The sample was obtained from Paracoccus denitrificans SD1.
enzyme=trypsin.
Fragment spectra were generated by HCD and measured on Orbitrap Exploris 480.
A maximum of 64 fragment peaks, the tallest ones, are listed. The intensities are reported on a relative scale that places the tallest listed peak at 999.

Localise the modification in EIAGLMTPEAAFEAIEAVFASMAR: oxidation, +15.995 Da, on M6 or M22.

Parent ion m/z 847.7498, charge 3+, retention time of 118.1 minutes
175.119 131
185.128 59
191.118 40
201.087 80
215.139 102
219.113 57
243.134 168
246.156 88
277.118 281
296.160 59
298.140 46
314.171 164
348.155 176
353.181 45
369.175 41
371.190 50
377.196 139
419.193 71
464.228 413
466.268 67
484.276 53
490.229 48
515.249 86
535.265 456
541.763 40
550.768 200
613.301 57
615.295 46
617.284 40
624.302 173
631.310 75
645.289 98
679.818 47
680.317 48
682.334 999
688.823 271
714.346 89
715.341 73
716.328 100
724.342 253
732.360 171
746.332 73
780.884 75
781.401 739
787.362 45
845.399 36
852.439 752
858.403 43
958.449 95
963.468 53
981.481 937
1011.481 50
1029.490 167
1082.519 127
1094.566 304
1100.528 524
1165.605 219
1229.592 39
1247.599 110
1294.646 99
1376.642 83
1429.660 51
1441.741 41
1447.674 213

Modification at M6 explains y6 at 682.334, y8 at 852.439 and y9 at 981.481; modification at M22 does not. Result: site M6, EIAGLM[+15.9949]TPEAAFEAIEAVFASMAR.

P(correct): 0.99
Peaks accounted for: 175.119 (y1) | 185.128 (internal IA) | 191.118 (internal AF-CO) | 201.087 (internal EA) | 215.139 (a2) | 219.113 (internal AF) | 243.134 (b2) | 246.156 (y2) | 277.118 (internal FE) | 296.160 (b3-H2O) | 298.140 (internal PEA) | 314.171 (b3) | 348.155 (internal AFE) | 353.181 (b4-H2O) | 369.175 (internal PEAA) | 371.190 (b4) | 377.196 (y3) | 419.193 (internal GLM[+15.9949]T) | 464.228 (y4) | 466.268 (b5-H2O) | 484.276 (b5) | 535.265 (y5) | 613.301 (b6-H2O) | 631.310 (b6) | 645.289 (internal PEAAFE) | 682.334 (y6) | 714.346 (b7-H2O) | 732.360 (b7) | 781.401 (y7) | 852.439 (y8) | 958.449 (b9) | 963.468 (y9-H2O) | 981.481 (y9) | 1011.481 (b10-H2O) | 1029.490 (b10) | 1082.519 (b11-H2O) | 1094.566 (y10) | 1100.528 (b11) | 1165.605 (y11) | 1229.592 (b12-H2O) | 1247.599 (b12) | 1294.646 (y12) | 1376.642 (b13) | 1429.660 (b14-H2O) | 1447.674 (b14)